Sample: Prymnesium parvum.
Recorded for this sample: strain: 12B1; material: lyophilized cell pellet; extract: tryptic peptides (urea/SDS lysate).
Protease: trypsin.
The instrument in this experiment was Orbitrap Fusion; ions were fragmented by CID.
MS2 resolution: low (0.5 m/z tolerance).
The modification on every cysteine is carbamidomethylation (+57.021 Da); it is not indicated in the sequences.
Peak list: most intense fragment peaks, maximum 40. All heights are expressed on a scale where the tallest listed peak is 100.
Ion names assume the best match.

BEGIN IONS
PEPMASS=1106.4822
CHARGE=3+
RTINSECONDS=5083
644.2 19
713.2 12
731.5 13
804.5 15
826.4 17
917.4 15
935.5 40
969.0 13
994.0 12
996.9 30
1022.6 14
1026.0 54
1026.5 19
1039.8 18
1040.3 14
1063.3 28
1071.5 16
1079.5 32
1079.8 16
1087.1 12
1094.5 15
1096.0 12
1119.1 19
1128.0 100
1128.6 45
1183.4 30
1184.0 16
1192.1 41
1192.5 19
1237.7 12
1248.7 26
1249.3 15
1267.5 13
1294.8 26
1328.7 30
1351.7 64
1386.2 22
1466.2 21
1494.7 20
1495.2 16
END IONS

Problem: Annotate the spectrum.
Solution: y7 = 731.5, y9 = 935.5, y10 = 1022.6, y11 = 1079.5, y13 = 1237.7, y14 = 1294.8, y15 = 1351.7, y20 2+ = 969.0, y21 2+ = 1026.0, y23 2+ = 1128.0, y25 2+ = 1248.7, y26 2+ = 1328.7, y27 2+ = 1386.2, y28 2+ = 1466.2, y29 2+ = 1494.7, y29 3+ = 996.9, b9 = 1063.3, b11 = 1267.5, y23-H2O 2+ = 1119.1, b6-H2O = 644.2, b8-H2O or y9-H2O = 917.4, y24 2+ or b23 2+ = 1192.1

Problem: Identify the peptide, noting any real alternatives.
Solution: EAEGCDCLQGFNM(ox)THSLGGGTGSGM(ox)GTLLISK, probability 99%

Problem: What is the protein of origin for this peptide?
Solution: Tubulin beta chain (AB1Y20_011413, A0AB34ILT0), residues 123 to 154; number of other genes with the same peptide: 1.

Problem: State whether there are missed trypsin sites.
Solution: Zero missed sites.